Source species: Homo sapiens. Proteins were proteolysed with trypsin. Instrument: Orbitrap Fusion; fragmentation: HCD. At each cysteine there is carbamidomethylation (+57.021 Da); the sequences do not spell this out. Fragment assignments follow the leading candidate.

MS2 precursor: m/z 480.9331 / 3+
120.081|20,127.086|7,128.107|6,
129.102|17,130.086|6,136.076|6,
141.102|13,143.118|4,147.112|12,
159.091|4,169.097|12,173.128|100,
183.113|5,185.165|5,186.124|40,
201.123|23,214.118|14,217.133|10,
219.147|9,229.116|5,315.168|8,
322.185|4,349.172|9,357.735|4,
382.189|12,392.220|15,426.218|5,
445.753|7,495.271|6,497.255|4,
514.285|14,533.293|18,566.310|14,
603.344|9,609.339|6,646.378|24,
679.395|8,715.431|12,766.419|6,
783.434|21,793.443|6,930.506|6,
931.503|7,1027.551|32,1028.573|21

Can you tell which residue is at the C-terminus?
Lysine (K)

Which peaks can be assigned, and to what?
y1 +K 147.112
y3 +SD 349.172
y5 +AL 533.293
y6 +L 646.378
y7 +H 783.434
y7++ 392.220
y8 +F 930.506
y9 +P 1027.551
y9++ 514.285
b2 +TV 201.123
b3 +N 315.168
y1-H2O 129.102
y1-NH3 130.086
y7-NH3 766.419
b2-H2O 183.113
b8-H2O++ 445.753
a2 173.128
int(VN-CO) 186.124
int(VN) 214.118
int(HLA) 322.185
int(PFH) 382.189
int(PFHL) 495.271
int(PFHLA) 566.310
int(PFHLAL) 679.395
imm F 120.081
y8 13C 931.503

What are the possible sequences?
TVNVPFHLALSDK
Probability: 0.99
Could also be: -

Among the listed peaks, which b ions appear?
b2 and b3.

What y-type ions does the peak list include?
y1, y3, y5, y6, y7, y8 and y9.